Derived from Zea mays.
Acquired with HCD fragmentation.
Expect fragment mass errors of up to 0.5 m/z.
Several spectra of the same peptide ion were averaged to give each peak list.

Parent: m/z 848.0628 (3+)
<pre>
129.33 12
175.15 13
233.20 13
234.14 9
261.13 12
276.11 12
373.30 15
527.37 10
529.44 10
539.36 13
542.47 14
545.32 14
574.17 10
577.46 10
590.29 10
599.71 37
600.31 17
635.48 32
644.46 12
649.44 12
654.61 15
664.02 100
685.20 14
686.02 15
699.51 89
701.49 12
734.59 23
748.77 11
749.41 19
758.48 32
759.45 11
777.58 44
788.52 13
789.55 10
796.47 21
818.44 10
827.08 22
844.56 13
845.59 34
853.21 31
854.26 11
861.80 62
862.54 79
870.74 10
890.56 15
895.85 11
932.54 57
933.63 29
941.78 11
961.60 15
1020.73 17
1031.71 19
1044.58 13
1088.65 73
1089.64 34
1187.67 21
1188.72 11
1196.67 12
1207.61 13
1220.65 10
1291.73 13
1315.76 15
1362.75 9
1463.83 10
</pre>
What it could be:
* MFSHGADSAHDAGAVGVSSGGATVPTR: 0.99
Share of listed intensity explained: 34%
Residues the ladder does not order: M1-H4, G5-D7, S8-A12, G13-A14, A22-V24
Peak assignments:
175.15 y1
276.11 y2
373.30 y3
644.46 y6
701.49 y7
758.48 y8
845.59 y9
932.54 y10
1031.71 y11
1088.65 y12
1187.67 y13
1315.76 y15
599.71 y20(3+)
1020.73 y23(2+)
649.44 y15-18(2+)
261.13 b2-18
759.45 y8+i
933.63 y10+i
1089.64 y12+i
1188.72 y13+i